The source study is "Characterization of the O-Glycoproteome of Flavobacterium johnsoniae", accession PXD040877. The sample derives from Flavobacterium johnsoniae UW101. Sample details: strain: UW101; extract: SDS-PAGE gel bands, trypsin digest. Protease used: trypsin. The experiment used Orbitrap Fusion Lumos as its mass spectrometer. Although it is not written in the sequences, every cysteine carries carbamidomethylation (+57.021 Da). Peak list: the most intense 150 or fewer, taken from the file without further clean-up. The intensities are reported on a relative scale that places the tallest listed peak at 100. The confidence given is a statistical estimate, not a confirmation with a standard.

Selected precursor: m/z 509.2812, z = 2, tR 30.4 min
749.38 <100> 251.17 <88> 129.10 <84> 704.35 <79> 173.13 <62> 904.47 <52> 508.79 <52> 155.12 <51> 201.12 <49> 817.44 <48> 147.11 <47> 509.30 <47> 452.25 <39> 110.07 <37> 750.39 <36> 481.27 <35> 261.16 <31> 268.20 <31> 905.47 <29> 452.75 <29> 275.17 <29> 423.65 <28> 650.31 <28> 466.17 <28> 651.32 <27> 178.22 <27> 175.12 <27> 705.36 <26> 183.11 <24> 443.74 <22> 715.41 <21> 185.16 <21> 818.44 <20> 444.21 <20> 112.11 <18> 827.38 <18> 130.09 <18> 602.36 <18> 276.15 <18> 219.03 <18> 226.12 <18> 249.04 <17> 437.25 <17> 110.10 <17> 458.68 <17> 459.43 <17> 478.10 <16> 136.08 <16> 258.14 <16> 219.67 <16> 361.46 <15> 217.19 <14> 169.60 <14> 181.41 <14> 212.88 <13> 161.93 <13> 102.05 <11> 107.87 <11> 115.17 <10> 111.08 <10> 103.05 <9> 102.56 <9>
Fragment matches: 129.10 y1-H2O | 704.35 y6 | 173.13 a2 | 904.47 y8 | 201.12 b2 | 817.44 y7 | 147.11 y1 | 261.16 y2 | 905.47 y8 iso1 | 705.36 y6 iso1 | 183.11 b2-H2O | 443.74 y8-H2O²⁺ | 818.44 y7 iso1 | 444.21 internal ITND | 130.09 y1-NH3
Likeliest peptide: LSITNDLNK (98%)
Formula: C43H76N12O16
Precursor mass error: -2.3 ppm
Matched intensity: 34%
Bond coverage: 5 of 8
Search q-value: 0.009
Protein match: DUF445 domain-containing protein (Fjoh_1763, A5FJ25)
Species: Flavobacterium johnsoniae
Observed mass: 1016.548 Da